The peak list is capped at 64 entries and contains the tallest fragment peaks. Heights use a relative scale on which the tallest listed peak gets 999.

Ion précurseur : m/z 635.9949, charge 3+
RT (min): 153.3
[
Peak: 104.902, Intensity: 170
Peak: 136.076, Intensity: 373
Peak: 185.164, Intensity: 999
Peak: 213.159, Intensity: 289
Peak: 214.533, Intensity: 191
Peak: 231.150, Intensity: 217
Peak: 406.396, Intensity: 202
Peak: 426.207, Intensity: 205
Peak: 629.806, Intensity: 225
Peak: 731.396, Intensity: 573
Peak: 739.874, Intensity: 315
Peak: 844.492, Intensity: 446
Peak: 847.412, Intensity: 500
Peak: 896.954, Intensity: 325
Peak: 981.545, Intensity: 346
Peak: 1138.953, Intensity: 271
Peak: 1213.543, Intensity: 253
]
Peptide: IVDTYGFEHLSAGDLLR (strong, 90%)
Modifications: none; Chemical formula: C86H132N22O27; Intensity explained: 65%; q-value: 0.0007; From protein: UMP-CMP kinase (LOC112286314, A9TBK1); Organism: Physcomitrium patens; Observed mass: 1904.963 Da; Residues whose order the peaks leave open: D3-E8, S11-R17
Matched peaks: 136.076 = imm(Y), 185.164 = a2, 213.159 = b2, 731.396 = y7, 844.492 = y8, 847.412 = y15++, 896.954 = y16++, 981.545 = y9

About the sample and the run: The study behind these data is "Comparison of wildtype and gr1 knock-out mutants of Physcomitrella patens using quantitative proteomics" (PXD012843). Sample: Physcomitrium patens. Sample conditions: material: protonema; treatment: high light; time: 1 h; mixed genotypes: wild type background (plastid roGFP2 sensor line) and gr1 knockout. Cleavage enzyme: trypsin. The fragmentation method was HCD, and the measurements were made on Q Exactive.